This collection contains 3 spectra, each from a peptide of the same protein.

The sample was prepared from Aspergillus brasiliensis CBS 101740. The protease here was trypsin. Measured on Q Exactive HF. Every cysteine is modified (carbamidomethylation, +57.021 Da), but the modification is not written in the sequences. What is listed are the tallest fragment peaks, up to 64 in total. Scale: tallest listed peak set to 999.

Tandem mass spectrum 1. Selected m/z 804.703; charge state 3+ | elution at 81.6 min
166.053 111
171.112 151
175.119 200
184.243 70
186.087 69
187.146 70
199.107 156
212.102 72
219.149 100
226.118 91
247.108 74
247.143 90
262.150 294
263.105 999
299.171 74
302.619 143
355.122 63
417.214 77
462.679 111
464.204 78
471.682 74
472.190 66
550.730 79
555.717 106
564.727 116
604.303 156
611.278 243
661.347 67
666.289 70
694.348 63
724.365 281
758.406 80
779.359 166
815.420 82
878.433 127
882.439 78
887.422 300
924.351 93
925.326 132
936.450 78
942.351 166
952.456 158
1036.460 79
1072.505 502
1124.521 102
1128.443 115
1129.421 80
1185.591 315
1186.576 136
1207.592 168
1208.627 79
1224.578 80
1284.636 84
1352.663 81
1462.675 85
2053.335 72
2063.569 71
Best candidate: QM[+15.9949]EDHGVEWVLGQYLFSDSR
P(correct): 0.99
Next best: none
Fragment annotation: 171.11 = internal LG | 175.12 = y1 | 186.09 = internal GQ | 212.10 = b2-CH4SO | 262.15 = y2 | 299.17 = internal LGQ | 462.68 = b8-H2O²⁺ | 464.20 = y4 | 471.68 = b8²⁺ | 555.72 = b9-H2O²⁺ | 564.73 = b9²⁺ | 611.28 = y5 | 724.37 = y6 | 878.43 = y15²⁺ | 887.42 = y7 | 924.35 = b8-H2O | 925.33 = b8-NH3 | 942.35 = b8 | 1072.51 = y9 | 1128.44 = b9 | 1185.59 = y10 | 1284.64 = y11

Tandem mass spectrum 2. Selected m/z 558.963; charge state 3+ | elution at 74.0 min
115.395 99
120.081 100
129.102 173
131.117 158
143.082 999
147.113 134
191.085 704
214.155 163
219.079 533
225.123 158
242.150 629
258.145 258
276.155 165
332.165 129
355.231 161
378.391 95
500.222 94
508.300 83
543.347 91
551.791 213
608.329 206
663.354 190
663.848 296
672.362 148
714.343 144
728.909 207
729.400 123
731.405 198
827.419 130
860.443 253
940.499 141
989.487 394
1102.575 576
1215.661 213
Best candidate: SMLQILEEIRADEK
P(correct): 0.99
Next best: none
Fragment annotation: 129.10 = y1-H2O | 147.11 = y1 | 191.09 = a2 | 214.16 = internal LQ-CO | 219.08 = b2 | 242.15 = internal LQ | 258.15 = y2-H2O | 276.16 = y2 | 332.17 = b3 | 355.23 = internal LQI | 551.79 = y9²⁺ | 608.33 = y10²⁺ | 663.35 = y11-H2O²⁺ | 663.85 = y11-NH3²⁺ | 672.36 = y11²⁺ | 728.91 = y12²⁺ | 731.41 = y6 | 860.44 = y7 | 989.49 = y8 | 1102.58 = y9 | 1215.66 = y10

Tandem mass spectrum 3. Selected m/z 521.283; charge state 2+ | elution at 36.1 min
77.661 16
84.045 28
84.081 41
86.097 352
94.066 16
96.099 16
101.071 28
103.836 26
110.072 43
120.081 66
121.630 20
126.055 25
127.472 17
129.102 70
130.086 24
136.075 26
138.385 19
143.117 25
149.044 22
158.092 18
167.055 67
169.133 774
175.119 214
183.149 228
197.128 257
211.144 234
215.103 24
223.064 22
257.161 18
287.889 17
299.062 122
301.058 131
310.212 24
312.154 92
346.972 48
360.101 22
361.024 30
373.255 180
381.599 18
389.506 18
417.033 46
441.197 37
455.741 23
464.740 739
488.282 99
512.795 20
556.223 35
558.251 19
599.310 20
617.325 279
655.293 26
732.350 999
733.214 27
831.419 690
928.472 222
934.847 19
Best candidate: LPVDEDVVR
P(correct): 0.99
Next best: none
Fragment annotation: 84.05 = imm(E-H2O) | 86.10 = imm(L/I) | 158.09 = y1-NH3 | 169.13 = internal PV-CO | 175.12 = y1 | 183.15 = a2 | 197.13 = internal PV | 211.14 = b2 | 215.10 = internal VD | 257.16 = y2-NH3 | 310.21 = b3 | 312.15 = internal PVD | 360.10 = internal DED | 373.26 = y3 | 441.20 = internal PVDE | 464.74 = y8²⁺ | 488.28 = y4 | 556.22 = internal PVDED | 599.31 = y5-H2O | 617.33 = y5 | 655.29 = internal PVDEDV | 732.35 = y6 | 831.42 = y7 | 928.47 = y8

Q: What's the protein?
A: HypA-like protein (ASPBRDRAFT_45694, A0A1L9UCH5).

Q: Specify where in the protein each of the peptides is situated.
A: LPVDEDVVR (141-149), QMEDHGVEWVLGQYLFSDSR (177-196), SMLQILEEIRADEK (266-279).

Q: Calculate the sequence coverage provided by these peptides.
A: 43 of 498 amino acid residues (9%).